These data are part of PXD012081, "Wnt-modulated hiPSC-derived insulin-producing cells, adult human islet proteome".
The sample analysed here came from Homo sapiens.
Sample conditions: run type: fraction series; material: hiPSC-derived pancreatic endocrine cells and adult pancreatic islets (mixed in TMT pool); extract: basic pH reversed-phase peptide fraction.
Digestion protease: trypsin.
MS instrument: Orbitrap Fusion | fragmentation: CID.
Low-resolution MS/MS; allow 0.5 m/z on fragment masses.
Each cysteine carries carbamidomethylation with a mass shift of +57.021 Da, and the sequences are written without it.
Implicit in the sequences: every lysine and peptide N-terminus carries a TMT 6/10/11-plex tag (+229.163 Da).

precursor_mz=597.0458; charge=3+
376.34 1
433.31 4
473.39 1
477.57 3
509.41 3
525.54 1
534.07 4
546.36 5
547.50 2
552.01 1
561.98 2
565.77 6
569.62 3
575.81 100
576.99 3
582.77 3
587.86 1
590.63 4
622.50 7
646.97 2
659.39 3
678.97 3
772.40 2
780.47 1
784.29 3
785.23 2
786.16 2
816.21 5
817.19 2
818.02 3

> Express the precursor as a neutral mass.
From (m/z − 1.00728) × 3 we get 1788.116 Da.

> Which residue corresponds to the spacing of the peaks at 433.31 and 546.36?
Spacing 113.05 -> leucine or isoleucine (L/I), residue mass 113.08.

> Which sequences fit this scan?
- GKPM[Oxidation]ELIIGK (secure, 99%)

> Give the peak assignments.
433.31 -> y2; 509.41 -> b5²⁺; 546.36 -> y3; 547.50 -> y3 M+1; 565.77 -> b6²⁺; 622.50 -> b7²⁺; 659.39 -> y4; 678.97 -> b8²⁺